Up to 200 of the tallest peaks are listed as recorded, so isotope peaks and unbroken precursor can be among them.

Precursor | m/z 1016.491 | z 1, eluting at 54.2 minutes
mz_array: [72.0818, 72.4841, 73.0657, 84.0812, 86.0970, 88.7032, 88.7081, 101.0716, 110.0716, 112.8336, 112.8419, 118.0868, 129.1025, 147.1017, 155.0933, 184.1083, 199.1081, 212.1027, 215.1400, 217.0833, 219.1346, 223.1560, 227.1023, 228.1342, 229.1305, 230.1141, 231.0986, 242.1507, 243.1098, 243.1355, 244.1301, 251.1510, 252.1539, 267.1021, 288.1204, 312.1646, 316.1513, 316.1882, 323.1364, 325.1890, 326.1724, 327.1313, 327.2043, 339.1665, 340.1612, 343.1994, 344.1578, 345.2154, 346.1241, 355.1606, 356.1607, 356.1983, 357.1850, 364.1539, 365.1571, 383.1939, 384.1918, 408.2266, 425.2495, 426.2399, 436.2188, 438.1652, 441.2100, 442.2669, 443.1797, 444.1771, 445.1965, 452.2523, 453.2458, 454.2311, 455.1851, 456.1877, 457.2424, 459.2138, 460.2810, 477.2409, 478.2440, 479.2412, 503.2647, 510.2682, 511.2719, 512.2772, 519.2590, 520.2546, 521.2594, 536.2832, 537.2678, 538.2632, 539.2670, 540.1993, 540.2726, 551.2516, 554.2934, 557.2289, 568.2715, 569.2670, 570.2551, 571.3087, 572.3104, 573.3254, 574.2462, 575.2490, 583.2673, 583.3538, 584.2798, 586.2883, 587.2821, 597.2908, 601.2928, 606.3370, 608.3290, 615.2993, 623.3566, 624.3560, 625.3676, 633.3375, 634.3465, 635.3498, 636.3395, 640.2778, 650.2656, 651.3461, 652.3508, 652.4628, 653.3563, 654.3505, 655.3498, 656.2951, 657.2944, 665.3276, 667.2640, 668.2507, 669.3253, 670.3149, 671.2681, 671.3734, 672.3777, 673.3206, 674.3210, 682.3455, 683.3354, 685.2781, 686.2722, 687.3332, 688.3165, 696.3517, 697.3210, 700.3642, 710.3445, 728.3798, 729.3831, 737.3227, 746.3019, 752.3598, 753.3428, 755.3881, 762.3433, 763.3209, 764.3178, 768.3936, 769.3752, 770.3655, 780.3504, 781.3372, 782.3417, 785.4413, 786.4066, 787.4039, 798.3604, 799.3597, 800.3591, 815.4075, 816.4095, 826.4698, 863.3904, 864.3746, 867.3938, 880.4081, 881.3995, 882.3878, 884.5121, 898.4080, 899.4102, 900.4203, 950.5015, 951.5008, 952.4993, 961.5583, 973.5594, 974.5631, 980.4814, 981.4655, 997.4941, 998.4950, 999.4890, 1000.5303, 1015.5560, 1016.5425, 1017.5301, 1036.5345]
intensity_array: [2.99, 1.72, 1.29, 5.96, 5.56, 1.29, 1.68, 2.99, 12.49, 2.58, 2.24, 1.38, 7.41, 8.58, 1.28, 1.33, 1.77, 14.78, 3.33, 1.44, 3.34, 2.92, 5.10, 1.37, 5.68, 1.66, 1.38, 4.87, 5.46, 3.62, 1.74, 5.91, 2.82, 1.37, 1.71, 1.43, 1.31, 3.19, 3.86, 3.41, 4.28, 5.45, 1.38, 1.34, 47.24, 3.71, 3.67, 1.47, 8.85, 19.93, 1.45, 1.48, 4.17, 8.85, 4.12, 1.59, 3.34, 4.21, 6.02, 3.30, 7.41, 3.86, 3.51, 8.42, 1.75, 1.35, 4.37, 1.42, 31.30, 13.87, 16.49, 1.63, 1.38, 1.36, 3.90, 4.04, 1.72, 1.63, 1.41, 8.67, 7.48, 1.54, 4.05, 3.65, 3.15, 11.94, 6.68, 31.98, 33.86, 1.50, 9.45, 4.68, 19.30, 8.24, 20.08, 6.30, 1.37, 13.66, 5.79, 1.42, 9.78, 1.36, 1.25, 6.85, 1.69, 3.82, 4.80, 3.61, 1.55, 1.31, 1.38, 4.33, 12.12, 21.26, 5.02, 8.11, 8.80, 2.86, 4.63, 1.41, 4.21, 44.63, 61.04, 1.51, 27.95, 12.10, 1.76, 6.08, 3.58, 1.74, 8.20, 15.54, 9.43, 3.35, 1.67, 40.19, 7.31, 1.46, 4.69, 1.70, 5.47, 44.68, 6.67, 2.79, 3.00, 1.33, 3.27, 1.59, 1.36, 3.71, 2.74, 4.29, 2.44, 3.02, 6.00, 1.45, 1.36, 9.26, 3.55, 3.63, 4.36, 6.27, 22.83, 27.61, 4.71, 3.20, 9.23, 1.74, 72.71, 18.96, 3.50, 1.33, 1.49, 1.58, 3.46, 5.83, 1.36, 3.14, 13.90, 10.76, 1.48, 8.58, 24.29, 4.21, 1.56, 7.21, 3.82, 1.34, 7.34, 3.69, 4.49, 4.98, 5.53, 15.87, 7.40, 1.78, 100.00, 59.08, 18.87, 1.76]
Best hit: TEDPNQLTV
Confidence in the match: confident
Mods: none
Elemental formula: C42H69N11O18
Theoretical neutral mass: 1015.4822 Da
Protein match: Nuclear factor erythroid 2-related factor 2 (NFE2L2, Q16236)
Location: 260-268
Measured neutral mass: 1015.484 Da
Ion assignments: 798.3604: b7, 340.1612: PNQ internal, 685.2781: b6, 671.3734: y6, 453.2458: PNQL internal, 781.3372: b7-17, 899.4102: b8, 780.3504: b7-18, 554.2934: PNQLT internal, 799.3597: b7 M+1, 998.4950: p-18, 668.2507: b6-17, 881.3995: b8-18, 654.3505: y6-17, 882.3878: b8-17, 786.4066: y7, 346.1241: b3, 898.4080: y8-17, 442.2669: y4-18, 557.2289: b5, 667.2640: b6-18, 672.3777: y6 M+1, 770.3655: a7, 86.0970: immonium L/I, 327.1313: DPN internal, 782.3417: b7-17 M+1, 769.3752: y7-17, 900.4203: b8 M+1, 460.2810: y4, 343.1994: QLT internal, 768.3936: y7-18, 800.3591: b7 M+2, 325.1890: QLT-18 internal, 219.1346: y2, 72.0818: immonium V, 101.0716: immonium Q, 655.3498: y6-17 M+1, 443.1797: b4, 787.4039: y7 M+1, 540.1993: b5-17, 457.2424: NQLT internal, 118.0868: y1, 231.0986: b2

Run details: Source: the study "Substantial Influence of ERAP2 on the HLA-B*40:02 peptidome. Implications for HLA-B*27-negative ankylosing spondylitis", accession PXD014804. Material from Homo sapiens was analysed. Recorded for this sample: strain: HMy2.C1R transfected with HLA-B*40:02; material: B lymphoblastoid cells; extract: HLA class I-bound peptides (W6/32 immunoaffinity, acid elution). These peptides were analyzed without prior protease digestion. The spectra come from Q Exactive, and fragmentation was by HCD.